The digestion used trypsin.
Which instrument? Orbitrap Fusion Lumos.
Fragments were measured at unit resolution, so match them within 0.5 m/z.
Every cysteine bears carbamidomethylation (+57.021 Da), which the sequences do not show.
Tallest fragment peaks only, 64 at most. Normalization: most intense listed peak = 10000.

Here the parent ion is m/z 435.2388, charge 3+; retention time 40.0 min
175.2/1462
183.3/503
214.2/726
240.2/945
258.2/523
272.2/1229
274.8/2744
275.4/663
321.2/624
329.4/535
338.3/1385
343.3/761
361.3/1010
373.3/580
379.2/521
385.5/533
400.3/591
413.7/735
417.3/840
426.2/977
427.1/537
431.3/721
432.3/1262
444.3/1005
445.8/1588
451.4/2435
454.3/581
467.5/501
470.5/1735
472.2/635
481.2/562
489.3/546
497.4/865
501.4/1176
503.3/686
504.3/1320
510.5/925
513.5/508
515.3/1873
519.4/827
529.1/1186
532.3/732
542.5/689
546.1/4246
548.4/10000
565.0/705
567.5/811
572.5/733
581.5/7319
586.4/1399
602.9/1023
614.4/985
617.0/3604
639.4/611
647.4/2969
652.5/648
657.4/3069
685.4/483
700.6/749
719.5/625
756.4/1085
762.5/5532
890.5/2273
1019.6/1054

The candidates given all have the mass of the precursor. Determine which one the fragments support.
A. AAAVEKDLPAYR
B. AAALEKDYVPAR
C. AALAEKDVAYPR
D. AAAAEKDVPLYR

The answer is AAAAEKDVPLYR, option D. b and y ion matches: 10 for A, 10 for B, 6 for C and 22 for D.

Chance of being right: 0.99
Fragment ions: y4+ 548.4, y10++ 581.5, y6+ 762.5, y9++ 546.1, y11++ 617.0, b7+ 657.4, y5+ 647.4, y4++ 274.8, y3+ 451.4, y7+ 890.5, y7++ 445.8, y1+ 175.2, y2+ 338.3, y8-H2O++ 501.4, b8+ 756.4, y8+ 1019.6, y8++ 510.5, b3+ 214.2, b6+ 542.5, y2-NH3+ 321.2, b7-H2O+ 639.4, b7++ 329.4